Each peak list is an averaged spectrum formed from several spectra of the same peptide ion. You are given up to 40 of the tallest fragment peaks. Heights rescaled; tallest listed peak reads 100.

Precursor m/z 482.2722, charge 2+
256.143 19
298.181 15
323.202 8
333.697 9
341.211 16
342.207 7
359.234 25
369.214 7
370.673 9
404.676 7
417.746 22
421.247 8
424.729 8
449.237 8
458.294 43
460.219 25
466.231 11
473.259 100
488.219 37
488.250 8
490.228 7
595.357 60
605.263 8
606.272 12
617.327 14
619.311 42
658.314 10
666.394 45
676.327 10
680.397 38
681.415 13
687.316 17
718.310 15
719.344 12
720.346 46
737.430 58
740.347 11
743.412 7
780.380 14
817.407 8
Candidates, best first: {"EPAAHVAIR": 0.99}
Modified residues: none | Chemical formula: C42H70N14O12 | Theoretical neutral mass: 962.5298 Da | Matched intensity: 54% | Stretches of unproven order: I8-R9
Annotation: y5²⁺ = 298.18 | y6²⁺ = 333.70 | y3-NH3 = 342.21 | y3 = 359.23 | y7²⁺ = 369.21 | y8²⁺ = 417.75 | internal HVAI = 421.25 | y4 = 458.29 | parent-H2O²⁺ = 473.26 | b5-H2O = 488.22 | y5 = 595.36 | b7-H2O = 658.31 | y6 = 666.39 | b7 = 676.33 | y7 = 737.43

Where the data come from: The sample derives from Zea mays. The experiment used CID for fragmentation.